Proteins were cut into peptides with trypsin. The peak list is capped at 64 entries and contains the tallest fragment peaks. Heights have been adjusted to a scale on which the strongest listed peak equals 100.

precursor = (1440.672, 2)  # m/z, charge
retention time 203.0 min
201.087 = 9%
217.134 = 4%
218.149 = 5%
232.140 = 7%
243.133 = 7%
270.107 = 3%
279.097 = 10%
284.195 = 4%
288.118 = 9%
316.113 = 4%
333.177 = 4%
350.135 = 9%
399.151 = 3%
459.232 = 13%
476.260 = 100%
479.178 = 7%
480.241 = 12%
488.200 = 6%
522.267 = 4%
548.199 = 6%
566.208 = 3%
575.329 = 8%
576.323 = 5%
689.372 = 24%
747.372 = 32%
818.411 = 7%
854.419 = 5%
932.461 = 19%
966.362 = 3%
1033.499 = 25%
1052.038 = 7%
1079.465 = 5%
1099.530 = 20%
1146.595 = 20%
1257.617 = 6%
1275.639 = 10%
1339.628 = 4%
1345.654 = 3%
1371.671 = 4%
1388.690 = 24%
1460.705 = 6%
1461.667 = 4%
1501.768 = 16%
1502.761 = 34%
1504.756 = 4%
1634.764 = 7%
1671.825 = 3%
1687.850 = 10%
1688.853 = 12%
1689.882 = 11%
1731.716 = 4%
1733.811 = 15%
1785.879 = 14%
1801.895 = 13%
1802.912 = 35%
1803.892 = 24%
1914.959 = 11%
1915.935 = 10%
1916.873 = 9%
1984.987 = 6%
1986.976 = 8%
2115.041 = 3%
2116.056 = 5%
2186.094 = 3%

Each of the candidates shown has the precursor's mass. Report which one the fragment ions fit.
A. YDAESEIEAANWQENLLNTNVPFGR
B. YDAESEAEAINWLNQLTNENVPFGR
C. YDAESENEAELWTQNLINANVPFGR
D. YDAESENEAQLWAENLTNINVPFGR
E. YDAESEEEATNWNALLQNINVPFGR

B
Matched ions (b and y): 13 for A, 21 for B, 9 for C, 9 for D and 9 for E.

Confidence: very high, 99%
Fragment matches: 476.260: y4; 1033.499: y9; 1388.690: y12; 689.372: y6; 1146.595: y10; 932.461: y8; 1501.768: y13; 459.232: y4-NH3; 1801.895: y15; 1688.853: y14 13C; 1914.959: y16; 1687.850: y14; 279.097: b2; 201.087: internal AE; 288.118: internal AES; 350.135: b3; 575.329: y5; 818.411: y7; 479.178: b4; 232.140: y2; 548.199: b5-H2O; 1257.617: y11-NH3; 2116.056: y18 13C; 1079.465: b10; 1371.671: y12-NH3; 316.113: internal DAE; 966.362: b9; 2115.041: y18; 270.107: internal AES-H2O; 566.208: b5; 2186.094: y19